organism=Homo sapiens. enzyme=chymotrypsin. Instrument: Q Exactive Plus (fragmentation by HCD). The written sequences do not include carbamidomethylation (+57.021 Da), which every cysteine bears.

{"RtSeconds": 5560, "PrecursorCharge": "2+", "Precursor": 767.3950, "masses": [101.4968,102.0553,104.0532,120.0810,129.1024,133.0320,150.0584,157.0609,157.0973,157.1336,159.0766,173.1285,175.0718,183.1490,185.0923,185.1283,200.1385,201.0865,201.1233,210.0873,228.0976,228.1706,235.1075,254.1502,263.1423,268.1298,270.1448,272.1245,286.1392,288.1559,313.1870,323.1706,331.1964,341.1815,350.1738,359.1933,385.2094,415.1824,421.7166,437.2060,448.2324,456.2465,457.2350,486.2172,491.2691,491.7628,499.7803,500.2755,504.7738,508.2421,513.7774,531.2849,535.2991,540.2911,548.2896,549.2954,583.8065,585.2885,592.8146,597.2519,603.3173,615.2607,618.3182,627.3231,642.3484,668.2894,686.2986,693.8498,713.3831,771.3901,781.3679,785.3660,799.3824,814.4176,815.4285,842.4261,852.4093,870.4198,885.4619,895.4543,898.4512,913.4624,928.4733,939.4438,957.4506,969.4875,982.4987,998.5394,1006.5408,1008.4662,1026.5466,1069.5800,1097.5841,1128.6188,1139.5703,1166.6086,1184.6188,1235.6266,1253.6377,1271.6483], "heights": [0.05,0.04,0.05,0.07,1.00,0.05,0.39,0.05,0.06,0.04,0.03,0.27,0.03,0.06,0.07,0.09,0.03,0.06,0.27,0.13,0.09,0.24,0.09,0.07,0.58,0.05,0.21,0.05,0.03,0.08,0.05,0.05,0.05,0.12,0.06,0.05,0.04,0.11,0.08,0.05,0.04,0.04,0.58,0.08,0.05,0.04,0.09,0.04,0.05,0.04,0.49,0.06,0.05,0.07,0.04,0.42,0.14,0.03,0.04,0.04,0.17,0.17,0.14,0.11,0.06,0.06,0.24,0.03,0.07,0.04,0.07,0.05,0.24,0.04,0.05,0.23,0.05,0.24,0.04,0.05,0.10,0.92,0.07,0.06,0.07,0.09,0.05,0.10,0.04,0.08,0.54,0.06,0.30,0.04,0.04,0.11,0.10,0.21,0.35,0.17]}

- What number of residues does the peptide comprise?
  It contains 15 residues.

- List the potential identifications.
  - KVPSTEAEALASSLM 0.99

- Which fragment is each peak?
  102.06: immonium E; 104.05: immonium M; 150.06: y(1); 157.06: int(SS-H2O); 157.10: int(PS-CO); 157.13: int(AL-CO); 159.08: int(AS); 173.13: int(SL-CO); 175.07: int(SS); 185.09: int(PS); 185.13: int(AL); 201.09: int(EA); 201.12: int(SL); 228.17: b(2); 263.14: y(2); 268.13: int(PST-H2O); 270.14: int(SSL-H2O); 272.12: int(AEA); 286.14: int(PST); 288.16: int(SSL); 350.17: y(3); 359.19: int(LASS); 385.21: int(VPST); 415.18: int(PSTE); 421.72: b(8)(2+); 437.21: y(4); 448.23: b(9)-H2O(2+); 457.24: b(9)(2+); 486.22: int(PSTEA); 504.77: b(10)-H2O(2+); 508.24: y(5); 513.78: b(10)(2+); 540.29: b(11)-H2O(2+); 549.30: b(11)(2+); 583.81: b(12)-H2O(2+); 592.81: b(12)(2+); 603.32: y(6)-H2O; 615.26: int(PSTEAE); 627.32: b(13)-H2O(2+); 642.35: b(6); 713.38: b(7); 842.43: b(8); 885.46: a(9); 895.45: b(9)-H2O; 913.46: b(9); 1026.55: b(10); 1097.58: b(11); 1166.61: b(12)-H2O; 1184.62: b(12); 1253.64: b(13)-H2O; 1271.65: b(13)

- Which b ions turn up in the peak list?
  b2, b6, b7, b8, b9, b10, b11, b12 and b13.

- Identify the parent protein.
  Rab GDP dissociation inhibitor beta (GDI2, P50395), residues 118 to 132.

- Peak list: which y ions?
  y1, y2, y3, y4 and y5.

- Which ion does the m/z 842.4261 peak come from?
  m/z: 842.4261 | Ion: b(8) | Description: the first 8 residues (KVPSTEAE), charge 1+